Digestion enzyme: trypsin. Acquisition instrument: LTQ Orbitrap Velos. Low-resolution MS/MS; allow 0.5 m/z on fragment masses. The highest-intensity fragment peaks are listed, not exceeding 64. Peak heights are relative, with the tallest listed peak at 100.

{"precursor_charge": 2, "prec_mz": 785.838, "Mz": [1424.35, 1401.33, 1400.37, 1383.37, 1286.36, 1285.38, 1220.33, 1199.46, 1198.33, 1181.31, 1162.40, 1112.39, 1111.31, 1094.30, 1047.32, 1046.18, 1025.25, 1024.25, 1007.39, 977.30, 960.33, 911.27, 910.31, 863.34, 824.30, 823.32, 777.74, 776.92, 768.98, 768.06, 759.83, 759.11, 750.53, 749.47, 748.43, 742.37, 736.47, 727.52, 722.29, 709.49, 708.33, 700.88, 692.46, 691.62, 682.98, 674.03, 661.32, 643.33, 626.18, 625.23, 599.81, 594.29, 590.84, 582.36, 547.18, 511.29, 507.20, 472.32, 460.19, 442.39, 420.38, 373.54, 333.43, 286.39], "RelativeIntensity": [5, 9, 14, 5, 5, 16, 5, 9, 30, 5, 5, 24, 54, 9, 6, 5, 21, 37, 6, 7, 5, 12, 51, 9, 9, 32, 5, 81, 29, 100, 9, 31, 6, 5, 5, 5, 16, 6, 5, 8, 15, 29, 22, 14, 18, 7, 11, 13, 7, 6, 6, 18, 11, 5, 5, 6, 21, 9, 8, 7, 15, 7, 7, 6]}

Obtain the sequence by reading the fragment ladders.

In neutral form, the 2+ precursor at m/z 785.838 has a mass of 1569.661 Da.

For the y series, read from the C-terminus and start from water plus a proton (19.018):
y(n) 420.38: +401.36 = an open gap
y(n) 507.20: +86.82 = S
y(n) 594.29: +87.09 = S
y(n) 708.33: +114.04 = N
y(n) 823.32: +114.99 = D
y(n) 910.31: +86.99 = S
y(n) 1024.25: +113.94 = N
y(n) 1111.31: +87.06 = S
y(n) 1198.33: +87.02 = S
y(n) 1285.38: +87.05 = S
y(n) 1400.37: +114.99 = D
Step from the final y ion to the whole peptide (MH+): 170.30 = a gap that could be A + V, or G + L/I

b fragments, read from the N-terminus, starting with one proton (1.007):
b(n) 460.19: +459.18 = an open gap
b(n) 547.18: +86.99 = S
b(n) 661.32: +114.14 = N
b(n) 748.43: +87.11 = S
b(n) 863.34: +114.91 = D
b(n) 977.30: +113.96 = N
b(n) 1424.35: +447.05 = an open gap
From the final b ion to the whole peptide (MH+ minus water): 128.31 = K/Q

From b 1424.35, y 420.38 and the neutral mass: 273.05 = a gap that could be S + W

So far the sequence reads (170.30 Da)DSSSNSDNSS(273.05 Da)(K/Q), with masses in place of the unread parts.

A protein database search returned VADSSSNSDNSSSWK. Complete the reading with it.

- VA: calculated 170.106, observed 170.30
- SW: calculated 273.111, observed 273.05
Total: 1569.654 Da calculated, 1569.661 Da from the precursor.

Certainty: 0.99
Peak identities:
m/z 420.38: y3
m/z 460.19: b5
m/z 507.20: y4
m/z 547.18: b6
m/z 590.84: y11-H2O++
m/z 594.29: y5
m/z 599.81: y11++
m/z 643.33: y12++ or b7-H2O
m/z 661.32: b7
m/z 700.88: y13++
m/z 708.33: y6
m/z 709.49: y6 M+1
m/z 736.47: y14++
m/z 748.43: b8
m/z 776.92: precursor-H2O++
m/z 823.32: y7
m/z 824.30: y7 M+1
m/z 863.34: b9
m/z 910.31: y8
m/z 911.27: y8 M+1
m/z 960.33: b10-NH3
m/z 977.30: b10
m/z 1007.39: y9-NH3
m/z 1024.25: y9
m/z 1025.25: y9 M+1
m/z 1047.32: b11-NH3
m/z 1094.30: y10-NH3
m/z 1111.31: y10
m/z 1112.39: y10 M+1
m/z 1181.31: y11-NH3
m/z 1198.33: y11
m/z 1199.46: y11 M+1
m/z 1220.33: b13-H2O
m/z 1285.38: y12
m/z 1286.36: y12 M+1
m/z 1383.37: y13-NH3
m/z 1400.37: y13
m/z 1401.33: y13 M+1
m/z 1424.35: b14